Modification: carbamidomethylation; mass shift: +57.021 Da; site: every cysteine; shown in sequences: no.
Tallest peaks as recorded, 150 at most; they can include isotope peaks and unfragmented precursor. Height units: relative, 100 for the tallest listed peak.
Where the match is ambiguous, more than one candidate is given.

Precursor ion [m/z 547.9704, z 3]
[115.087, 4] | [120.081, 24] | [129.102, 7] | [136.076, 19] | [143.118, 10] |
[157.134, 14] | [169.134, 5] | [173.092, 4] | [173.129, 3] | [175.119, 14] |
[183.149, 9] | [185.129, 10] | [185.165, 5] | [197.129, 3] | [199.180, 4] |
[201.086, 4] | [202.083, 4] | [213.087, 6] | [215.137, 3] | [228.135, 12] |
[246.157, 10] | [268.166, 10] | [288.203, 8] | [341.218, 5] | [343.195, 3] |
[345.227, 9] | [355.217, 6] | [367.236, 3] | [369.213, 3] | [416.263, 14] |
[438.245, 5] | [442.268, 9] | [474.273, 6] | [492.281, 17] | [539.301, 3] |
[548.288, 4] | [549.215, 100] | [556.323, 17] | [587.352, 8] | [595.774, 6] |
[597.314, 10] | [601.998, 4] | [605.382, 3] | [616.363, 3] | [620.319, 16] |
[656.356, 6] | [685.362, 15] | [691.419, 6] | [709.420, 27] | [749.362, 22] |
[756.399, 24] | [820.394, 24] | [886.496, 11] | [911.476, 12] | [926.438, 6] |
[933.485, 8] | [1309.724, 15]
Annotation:
- y1, 175.119
- b2, 228.135
- y2, 246.157
- int PVA, 268.166
- b3, 341.218
- y3, 345.227
- int TPVA, 369.213
- y4, 416.263
- b4, 442.268
- y6-64, 556.323
- y6, 620.319
- y7-64, 685.362
- b7-18, 691.419
- b7, 709.420
- y7, 749.362
- y8-64, 756.399
- y8, 820.394
- y9, 933.485
Top candidate: VQLTPVALAEGM[Oxidation]AVAR
Reliability: 0.99
Mods: oxidation on M12
Elemental formula: C71H124N20O22S
Monoisotopic mass: 1640.8920 Da
Mass error: -1.6 ppm
Share of listed intensity explained: 39%
Bonds covered: 11 of 15
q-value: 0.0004
Protein's organism: Pseudomonas aeruginosa
Observed mass: 1640.889 Da
Order taken from the database: V1-Q2, P5-A7, G11-M12

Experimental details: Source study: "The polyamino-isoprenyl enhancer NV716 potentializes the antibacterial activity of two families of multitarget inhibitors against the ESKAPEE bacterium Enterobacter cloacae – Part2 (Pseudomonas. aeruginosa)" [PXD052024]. The sample was taken from Pseudomonas aeruginosa BWHPSA046. The sample: strain: PAO1; material: total cell lysate; extract: streptavidin enrichment of desthiobiotin-clicked proteins. Digest: trypsin. MS/MS acquired on Q Exactive Plus. The software merged each recognised isotope cluster into one peak at charge 1.